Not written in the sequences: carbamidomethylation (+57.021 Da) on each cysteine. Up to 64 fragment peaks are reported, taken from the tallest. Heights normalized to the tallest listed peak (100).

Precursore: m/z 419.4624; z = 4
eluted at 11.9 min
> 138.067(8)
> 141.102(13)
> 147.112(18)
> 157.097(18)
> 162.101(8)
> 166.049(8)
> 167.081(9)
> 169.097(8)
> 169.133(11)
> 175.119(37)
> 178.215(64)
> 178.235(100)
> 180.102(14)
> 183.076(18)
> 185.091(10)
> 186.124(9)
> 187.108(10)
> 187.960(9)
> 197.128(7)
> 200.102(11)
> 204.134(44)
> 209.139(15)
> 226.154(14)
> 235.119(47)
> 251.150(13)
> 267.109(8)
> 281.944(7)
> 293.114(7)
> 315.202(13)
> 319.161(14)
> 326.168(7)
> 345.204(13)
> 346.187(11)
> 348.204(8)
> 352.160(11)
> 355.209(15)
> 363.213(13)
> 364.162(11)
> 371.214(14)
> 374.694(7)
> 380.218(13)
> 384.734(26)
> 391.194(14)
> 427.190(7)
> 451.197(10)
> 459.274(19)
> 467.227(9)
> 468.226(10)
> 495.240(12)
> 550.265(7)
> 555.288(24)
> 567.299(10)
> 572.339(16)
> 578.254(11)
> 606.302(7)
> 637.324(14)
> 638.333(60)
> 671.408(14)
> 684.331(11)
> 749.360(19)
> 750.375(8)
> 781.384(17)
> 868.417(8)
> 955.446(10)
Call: KPHLM[Oxidation]PSSPEHVDGK - confident
Modifications: oxidation on M5
Molecular formula: C72H115N21O23S
Monoisotopic mass: 1673.8195 Da
Precursor mass error: +0.6 ppm
Bonds covered: 10 of 14
Neutral mass: 1673.820 Da
Peak labels: y1 at 147.112, y2-18 at 186.124, y2-17 at 187.108, y2 at 204.134, b2 at 226.154, y3 at 319.161, b3-18 at 345.204, b3-17 at 346.187, int(PHL) at 348.204, int(HVD) at 352.160, b3 at 363.213, int(PEH) at 364.162, y7^2 at 391.194, b4-17 at 459.274, int(PHLM[Oxidation]) at 495.240, y5 at 555.288, int(PEHVD) at 578.254, b5-17 at 606.302, y6 at 684.331, y7 at 781.384, y8 at 868.417, y9 at 955.446

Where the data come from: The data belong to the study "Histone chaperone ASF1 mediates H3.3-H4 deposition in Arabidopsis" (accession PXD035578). The sample comes from Arabidopsis thaliana. The sample: strain: Col-0; method: IP-MS, 140 min gradient, Orbitrap. For digestion, trypsin was used. Acquired with HCD fragmentation.